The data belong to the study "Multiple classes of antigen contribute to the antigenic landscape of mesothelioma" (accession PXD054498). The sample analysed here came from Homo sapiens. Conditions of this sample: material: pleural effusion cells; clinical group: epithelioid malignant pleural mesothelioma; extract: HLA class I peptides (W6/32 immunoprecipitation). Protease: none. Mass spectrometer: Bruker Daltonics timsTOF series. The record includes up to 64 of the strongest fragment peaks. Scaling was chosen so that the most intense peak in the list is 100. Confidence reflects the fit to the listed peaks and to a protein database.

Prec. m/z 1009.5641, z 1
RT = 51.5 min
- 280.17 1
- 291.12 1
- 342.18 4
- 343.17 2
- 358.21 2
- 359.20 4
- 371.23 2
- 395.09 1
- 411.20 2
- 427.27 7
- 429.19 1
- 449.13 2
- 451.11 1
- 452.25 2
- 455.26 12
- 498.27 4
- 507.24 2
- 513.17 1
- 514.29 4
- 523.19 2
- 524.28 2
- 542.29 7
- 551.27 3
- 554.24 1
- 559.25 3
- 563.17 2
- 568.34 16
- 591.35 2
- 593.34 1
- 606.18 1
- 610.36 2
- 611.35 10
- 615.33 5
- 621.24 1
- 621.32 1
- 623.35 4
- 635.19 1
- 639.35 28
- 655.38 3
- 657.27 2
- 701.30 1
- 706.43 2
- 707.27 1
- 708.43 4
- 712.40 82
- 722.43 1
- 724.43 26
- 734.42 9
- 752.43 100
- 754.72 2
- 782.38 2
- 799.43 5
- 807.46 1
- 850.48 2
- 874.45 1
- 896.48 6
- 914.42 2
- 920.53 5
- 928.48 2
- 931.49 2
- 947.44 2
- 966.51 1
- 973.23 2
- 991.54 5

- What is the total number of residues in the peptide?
  Its length is 10 residues.

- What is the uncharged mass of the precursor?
  Mass (neutral) 1008.557 Da, computed as (m/z − 1.00728) × 1.

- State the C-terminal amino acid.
  Alanine, written A.

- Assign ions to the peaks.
  371.23: y4, 712.40: y7, 799.43: y8, 896.48: y9, 639.35: b6, 752.43: b7, 920.53: b9, 734.42: b7-H2O, 611.35: a6, 724.43: a7, 991.54: parent-H2O, 342.18: int. PPF, 358.21: int. PFL, 455.26: int. PPFL, 623.35: int. PPFLPA

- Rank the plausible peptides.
  1) LPSPPFLPAA: almost certain

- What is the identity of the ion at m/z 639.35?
  m/z 639.35 represents b6, namely the first 6 residues (LPSPPF), charge 1+.

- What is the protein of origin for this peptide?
  CCAAT/enhancer-binding protein delta (CEBPD, P49716), residues 254 to 263.

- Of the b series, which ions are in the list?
  b6, b7 and b9.

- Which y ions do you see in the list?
  y4, y7, y8 and y9.